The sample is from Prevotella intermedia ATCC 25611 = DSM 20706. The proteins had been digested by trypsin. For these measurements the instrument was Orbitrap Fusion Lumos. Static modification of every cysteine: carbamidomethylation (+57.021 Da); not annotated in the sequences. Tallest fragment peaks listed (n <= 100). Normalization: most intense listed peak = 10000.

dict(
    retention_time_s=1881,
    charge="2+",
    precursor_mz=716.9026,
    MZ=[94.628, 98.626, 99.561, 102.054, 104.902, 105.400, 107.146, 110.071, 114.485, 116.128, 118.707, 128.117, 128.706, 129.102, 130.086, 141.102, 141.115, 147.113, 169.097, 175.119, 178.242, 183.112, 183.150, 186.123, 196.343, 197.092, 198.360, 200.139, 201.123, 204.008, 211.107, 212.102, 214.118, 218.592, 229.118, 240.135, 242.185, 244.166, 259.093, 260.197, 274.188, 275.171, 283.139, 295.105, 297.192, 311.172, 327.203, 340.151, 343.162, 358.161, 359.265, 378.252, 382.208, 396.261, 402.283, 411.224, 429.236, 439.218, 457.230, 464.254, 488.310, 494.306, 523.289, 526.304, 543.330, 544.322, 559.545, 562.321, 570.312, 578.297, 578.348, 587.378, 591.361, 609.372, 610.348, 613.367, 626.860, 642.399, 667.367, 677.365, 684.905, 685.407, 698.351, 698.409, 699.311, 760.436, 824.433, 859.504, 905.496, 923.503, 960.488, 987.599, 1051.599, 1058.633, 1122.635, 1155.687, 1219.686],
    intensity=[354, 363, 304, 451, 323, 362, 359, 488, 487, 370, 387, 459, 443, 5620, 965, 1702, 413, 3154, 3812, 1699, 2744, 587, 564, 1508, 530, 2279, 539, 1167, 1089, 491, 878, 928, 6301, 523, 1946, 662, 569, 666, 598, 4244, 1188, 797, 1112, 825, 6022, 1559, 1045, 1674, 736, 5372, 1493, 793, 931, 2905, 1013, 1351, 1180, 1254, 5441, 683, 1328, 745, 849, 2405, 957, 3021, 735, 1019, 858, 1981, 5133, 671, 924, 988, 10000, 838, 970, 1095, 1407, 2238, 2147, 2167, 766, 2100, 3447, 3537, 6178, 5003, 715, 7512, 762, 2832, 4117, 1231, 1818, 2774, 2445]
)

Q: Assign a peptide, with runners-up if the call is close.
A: VNPAKVFVNGM[Oxidation]LK
ID confidence: 0.99

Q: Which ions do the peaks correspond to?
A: y1-H2O 129.102 | y1-NH3 130.086 | y1 147.113 | a2 186.123 | b2-NH3 197.092 | b2 214.118 | y2-H2O 242.185 | y2 260.197 | int NPA 283.139 | int PAK 297.192 | b3 311.172 | b4 382.208 | int PAKV 396.261 | y4 464.254 | y9-CH4SO^2 494.306 | y9^2 526.304 | int PAKVF 543.330 | y5 578.297 | y11-CH4SO^2 578.348 | b6-H2O 591.361 | b6 609.372 | y11^2 610.348 | y6-CH4SO 613.367 | int PAKVFV 642.399 | y12^2 667.367 | y6 677.365 | parent-CH4SO^2 684.905 | parent-CH4SO^2 iso1 685.407 | y7-CH4SO 760.436 | y7 824.433 | y8-CH4SO 859.504 | y8 923.503 | y9-CH4SO 987.599 | y9 1051.599 | y10-CH4SO 1058.633 | y10 1122.635 | y11-CH4SO 1155.687 | y11 1219.686

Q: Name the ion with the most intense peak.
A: mz=610.348; ion=y11^2; description=the last 11 residues (PAKVFVNGMLK), charge 2+

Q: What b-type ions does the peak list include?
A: b2, b3, b4 and b6.